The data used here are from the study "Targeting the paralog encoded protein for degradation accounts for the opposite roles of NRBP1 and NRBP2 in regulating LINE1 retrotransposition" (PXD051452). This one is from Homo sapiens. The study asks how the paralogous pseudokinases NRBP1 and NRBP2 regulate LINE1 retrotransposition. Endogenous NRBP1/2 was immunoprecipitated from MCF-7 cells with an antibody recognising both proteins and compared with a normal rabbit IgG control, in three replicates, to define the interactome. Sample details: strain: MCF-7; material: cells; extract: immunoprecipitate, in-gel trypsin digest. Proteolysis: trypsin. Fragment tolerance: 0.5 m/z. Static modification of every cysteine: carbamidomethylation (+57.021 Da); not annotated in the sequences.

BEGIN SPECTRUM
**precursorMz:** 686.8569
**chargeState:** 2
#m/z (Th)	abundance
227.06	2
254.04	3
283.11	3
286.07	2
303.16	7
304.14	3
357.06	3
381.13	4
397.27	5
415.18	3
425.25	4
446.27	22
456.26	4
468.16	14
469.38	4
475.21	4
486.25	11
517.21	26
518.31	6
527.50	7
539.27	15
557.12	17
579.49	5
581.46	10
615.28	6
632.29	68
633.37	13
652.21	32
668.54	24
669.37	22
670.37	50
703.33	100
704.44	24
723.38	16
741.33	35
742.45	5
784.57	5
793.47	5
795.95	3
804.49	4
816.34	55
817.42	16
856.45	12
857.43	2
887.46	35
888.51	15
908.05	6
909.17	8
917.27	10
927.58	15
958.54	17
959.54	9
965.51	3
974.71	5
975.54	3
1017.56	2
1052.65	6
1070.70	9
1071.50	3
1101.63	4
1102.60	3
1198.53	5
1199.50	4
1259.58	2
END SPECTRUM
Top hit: ASLE(+14.02)AAIADAE(+14.02)QR
ID confidence: 90%
Modified residues: methylation on E4 and methylation on E11 | Elemental formula: C57H97N17O22 | Monoisotopic mass: 1371.6994 Da | Precursor error: -0.1 ppm | Bond coverage: 10 of 12 | Species: Homo sapiens
Marked peaks: 303.16 -> y_2+, 446.27 -> y_3+, 517.21 -> y_4+, 632.29 -> y_5+, 703.33 -> y_6+, 816.34 -> y_7+, 887.46 -> y_8+, 958.54 -> y_9+, 1101.63 -> y_10+, 415.18 -> b_4+, 486.25 -> b_5+, 670.37 -> b_7+, 741.33 -> b_8+, 856.45 -> b_9+, 927.58 -> b_10+, 1070.70 -> b_11+, 1198.53 -> b_12+, 286.07 -> y_2-NH3+, 615.28 -> y_5-NH3+, 397.27 -> b_4-H2O+, 468.16 -> b_5-H2O+, 539.27 -> b_6-H2O+, 723.38 -> b_8-H2O+, 1052.65 -> b_11-H2O+, 518.31 -> y_4+ isotope, 633.37 -> y_5+ isotope, 704.44 -> y_6+ isotope, 742.45 -> b_8+ isotope, 817.42 -> y_7+ isotope, 857.43 -> b_9+ isotope, 888.51 -> y_8+ isotope, 959.54 -> y_9+ isotope, 1071.50 -> b_11+ isotope, 1102.60 -> y_10+ isotope, 1199.50 -> b_12+ isotope